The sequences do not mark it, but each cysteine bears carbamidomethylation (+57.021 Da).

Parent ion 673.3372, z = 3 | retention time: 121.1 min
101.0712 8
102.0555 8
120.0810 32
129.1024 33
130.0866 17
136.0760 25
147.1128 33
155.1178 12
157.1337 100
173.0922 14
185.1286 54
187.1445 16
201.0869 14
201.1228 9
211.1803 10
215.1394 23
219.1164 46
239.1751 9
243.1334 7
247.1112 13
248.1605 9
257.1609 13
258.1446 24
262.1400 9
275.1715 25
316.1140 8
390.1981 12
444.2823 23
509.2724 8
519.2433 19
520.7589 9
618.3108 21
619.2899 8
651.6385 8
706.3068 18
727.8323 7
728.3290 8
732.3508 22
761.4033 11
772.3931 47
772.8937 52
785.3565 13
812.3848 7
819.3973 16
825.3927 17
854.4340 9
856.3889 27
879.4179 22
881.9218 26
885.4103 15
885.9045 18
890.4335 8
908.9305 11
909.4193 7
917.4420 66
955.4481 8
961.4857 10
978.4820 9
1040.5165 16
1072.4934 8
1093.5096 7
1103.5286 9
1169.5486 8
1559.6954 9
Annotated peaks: {"147.1128": "y1 +K", "275.1715": "y2 +Q", "390.1981": "y3 +D", "519.2433": "y4 +E", "618.3108": "y5 +V", "732.3508": "y6 +N", "879.4179": "y7 +F", "978.4820": "y8 +V", "1093.5096": "y9 +D", "881.9218": "y15 2+", "917.4420": "y16 2+ +A", "185.1286": "b2 +AL", "1040.5165": "b10", "520.7589": "b10 2+", "129.1024": "y1-H2O", "130.0866": "y1-NH3", "257.1609": "y2-H2O", "258.1446": "y2-NH3", "908.9305": "y16-NH3 2+", "157.1337": "a2", "101.0712": "immonium Q", "102.0555": "immonium E", "120.0810": "immonium F"}
Proposed peptide: ALAGNDRNIDVFNVEDQK - 99%
PTMs: none; Theoretical neutral mass: 2016.9865 Da; Error: +1.6 ppm; Share of listed intensity explained: 49%

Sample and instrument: Sampled organism(s): Homo sapiens. Conditions of this sample: material: colorectal tissue, microdissected cells (FFPE); clinical group: cancer. The data were collected using HCD fragmentation.